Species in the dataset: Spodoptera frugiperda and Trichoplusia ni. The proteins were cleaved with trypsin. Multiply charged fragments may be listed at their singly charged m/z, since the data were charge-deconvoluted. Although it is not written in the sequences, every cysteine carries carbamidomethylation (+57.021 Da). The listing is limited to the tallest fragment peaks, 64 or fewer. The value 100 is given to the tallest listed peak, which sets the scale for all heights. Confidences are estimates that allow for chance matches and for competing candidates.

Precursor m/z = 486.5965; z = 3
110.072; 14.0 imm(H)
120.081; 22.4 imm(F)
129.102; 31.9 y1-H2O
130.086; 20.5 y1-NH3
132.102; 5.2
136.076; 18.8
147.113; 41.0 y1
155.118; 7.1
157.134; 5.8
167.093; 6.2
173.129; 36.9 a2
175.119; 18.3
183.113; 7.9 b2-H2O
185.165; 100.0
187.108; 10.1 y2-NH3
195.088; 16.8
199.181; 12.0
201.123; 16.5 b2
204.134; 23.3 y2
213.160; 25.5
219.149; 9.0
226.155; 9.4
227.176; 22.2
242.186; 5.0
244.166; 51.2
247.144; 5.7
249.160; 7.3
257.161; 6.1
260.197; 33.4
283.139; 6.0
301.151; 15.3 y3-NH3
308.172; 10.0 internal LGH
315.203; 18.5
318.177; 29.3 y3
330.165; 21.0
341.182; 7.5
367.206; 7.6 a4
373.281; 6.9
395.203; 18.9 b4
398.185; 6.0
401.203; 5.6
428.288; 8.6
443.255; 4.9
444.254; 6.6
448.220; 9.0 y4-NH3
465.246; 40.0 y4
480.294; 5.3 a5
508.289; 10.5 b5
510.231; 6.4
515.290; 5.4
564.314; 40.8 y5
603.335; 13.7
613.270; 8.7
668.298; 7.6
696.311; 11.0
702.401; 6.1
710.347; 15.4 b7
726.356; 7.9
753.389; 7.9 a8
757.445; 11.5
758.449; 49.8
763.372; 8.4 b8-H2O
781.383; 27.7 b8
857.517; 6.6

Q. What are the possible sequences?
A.
1. SLGHISDAIVFNGK: 99%